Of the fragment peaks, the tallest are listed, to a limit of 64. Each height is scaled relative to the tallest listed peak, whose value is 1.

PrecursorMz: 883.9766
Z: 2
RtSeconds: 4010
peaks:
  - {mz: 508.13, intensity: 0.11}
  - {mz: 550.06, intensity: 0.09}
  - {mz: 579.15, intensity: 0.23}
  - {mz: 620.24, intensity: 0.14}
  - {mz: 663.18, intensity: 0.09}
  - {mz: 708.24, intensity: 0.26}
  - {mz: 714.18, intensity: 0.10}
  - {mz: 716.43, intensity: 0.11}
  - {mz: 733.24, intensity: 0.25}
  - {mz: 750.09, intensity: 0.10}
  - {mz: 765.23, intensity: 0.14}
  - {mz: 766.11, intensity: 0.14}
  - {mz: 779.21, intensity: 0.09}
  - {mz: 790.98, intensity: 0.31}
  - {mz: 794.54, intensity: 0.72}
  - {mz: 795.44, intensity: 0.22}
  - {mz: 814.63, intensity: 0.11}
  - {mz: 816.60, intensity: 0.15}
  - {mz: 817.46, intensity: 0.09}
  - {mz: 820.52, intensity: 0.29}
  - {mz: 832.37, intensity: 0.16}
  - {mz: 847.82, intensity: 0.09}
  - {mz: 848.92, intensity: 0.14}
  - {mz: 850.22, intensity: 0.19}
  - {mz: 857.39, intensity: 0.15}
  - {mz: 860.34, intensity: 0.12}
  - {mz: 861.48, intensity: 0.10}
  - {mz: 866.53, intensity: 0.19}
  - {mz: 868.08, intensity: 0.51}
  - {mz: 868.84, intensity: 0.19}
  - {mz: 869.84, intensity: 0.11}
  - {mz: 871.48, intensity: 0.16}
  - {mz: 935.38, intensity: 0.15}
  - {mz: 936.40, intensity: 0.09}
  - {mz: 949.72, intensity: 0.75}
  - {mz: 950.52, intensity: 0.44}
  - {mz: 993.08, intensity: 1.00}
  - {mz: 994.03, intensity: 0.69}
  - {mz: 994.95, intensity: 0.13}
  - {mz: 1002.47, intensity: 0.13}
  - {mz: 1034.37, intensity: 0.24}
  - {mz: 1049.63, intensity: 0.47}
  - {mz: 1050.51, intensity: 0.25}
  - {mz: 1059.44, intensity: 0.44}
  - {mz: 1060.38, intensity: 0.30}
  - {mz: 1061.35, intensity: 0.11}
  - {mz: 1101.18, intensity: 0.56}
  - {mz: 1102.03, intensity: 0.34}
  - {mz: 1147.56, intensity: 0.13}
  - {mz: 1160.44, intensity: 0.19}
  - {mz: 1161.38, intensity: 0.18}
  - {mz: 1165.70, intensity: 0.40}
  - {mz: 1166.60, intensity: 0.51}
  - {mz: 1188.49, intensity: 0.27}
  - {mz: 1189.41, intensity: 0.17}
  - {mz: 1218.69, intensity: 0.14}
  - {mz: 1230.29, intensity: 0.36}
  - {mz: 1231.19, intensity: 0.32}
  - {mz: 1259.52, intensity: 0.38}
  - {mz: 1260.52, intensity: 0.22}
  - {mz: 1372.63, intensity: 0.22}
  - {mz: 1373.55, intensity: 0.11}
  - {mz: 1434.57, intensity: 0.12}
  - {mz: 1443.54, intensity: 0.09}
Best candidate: VSHALAEGLGVIACIGEK
Certainty: very strong, 99%
PTMs: none | Mass error: -0.6 ppm | Explained intensity: 31% | Backbone bonds with an ion: 12 of 17 | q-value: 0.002
Fragment assignments:
1059.44	y11
1259.52	y13
790.98	y16++
1060.38	y11 13C
1188.49	y12
708.24	b7
733.24	y7
1034.37	b11
579.15	b6
1372.63	y14
1260.52	y13 13C
1189.41	y12 13C
832.37	y8
935.38	b10
765.23	b8
1218.69	b13
620.24	y6
1147.56	b12
1002.47	y10
1434.57	b15
860.34	b9-H2O
508.13	b5
1373.55	y14 13C
936.40	b10 13C
1443.54	y15

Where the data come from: Protease: trypsin. Fragmentation was carried out by CID. Low-resolution MS/MS; allow 0.5 m/z on fragment masses.